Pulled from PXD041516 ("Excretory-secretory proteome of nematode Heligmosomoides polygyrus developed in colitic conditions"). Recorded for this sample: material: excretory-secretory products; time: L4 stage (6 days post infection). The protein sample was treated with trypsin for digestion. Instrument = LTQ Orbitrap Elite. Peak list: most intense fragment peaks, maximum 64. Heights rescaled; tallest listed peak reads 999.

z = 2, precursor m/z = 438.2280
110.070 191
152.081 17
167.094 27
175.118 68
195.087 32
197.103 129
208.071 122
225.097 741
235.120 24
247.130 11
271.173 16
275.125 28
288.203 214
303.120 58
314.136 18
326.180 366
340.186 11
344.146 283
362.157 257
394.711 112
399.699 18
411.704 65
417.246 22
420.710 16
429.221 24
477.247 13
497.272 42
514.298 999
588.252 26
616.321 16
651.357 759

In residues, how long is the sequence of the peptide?
7 residues in total.

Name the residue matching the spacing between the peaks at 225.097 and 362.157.
gap=137.060; residue=histidine (H); residue mass=137.059

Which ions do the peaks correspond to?
y1 +R = 175.118, y2 +L = 288.203, y3 +E = 417.246, y4 +P = 514.298, y5 +H = 651.357, y5 2+ = 326.180, y6 2+ +H = 394.711, b2 +SH = 225.097, b3 +H = 362.157, b5 +PE = 588.252, y2-NH3 = 271.173, y4-NH3 = 497.272, b3-H2O = 344.146, a2 = 197.103, precursor-H2O 2+ = 429.221, internal HP = 235.120, internal HH-CO = 247.130, internal HH = 275.125, internal PEL = 340.186, internal HPEL = 477.247, imm(H) = 110.070

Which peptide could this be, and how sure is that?
SHHPELR
Probability: 99%
Next best: nothing close

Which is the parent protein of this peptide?
GLOBIN domain-containing protein (HPBE_LOCUS26522, A0A183GV03), residues 56 to 62; number of other genes with the same peptide: 2.

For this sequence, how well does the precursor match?
Expected m/z 438.2278; deviation +0.6 ppm.

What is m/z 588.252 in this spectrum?
m/z 588.252 is labelled b5, which refers to the first 5 residues (SHHPE), charge 1+.

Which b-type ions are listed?
b2, b3 and b5.